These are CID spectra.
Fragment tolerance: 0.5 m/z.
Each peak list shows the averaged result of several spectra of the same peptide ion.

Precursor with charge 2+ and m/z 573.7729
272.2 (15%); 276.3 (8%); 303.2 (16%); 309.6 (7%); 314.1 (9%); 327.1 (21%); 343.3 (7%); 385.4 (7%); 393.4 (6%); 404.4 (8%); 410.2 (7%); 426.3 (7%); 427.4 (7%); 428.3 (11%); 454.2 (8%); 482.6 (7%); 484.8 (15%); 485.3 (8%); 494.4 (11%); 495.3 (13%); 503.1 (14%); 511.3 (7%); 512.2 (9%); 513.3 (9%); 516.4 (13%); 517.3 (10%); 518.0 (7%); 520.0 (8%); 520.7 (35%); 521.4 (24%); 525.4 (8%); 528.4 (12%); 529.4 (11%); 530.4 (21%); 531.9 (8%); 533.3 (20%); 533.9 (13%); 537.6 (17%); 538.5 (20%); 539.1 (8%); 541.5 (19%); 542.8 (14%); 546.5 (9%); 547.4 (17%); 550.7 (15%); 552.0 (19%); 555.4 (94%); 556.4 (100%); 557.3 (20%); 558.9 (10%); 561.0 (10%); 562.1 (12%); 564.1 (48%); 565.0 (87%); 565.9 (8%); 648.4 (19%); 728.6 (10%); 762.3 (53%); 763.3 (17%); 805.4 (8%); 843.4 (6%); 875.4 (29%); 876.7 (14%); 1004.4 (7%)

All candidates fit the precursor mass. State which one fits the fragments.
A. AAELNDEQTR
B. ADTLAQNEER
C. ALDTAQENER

Option A, AAELNDEQTR. The b and y ions that match come to 11 for A, 3 for B and 3 for C.

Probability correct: 99%
Interpreted peaks:
b3 272.2
y2 276.3
b4 385.4
y3 404.4
y4 533.3
y9(2+) 538.5
parent-H2O(2+) 565.0
y5 648.4
y6 762.3
y6 isotope 763.3
a8 843.4
y7 875.4
y8 1004.4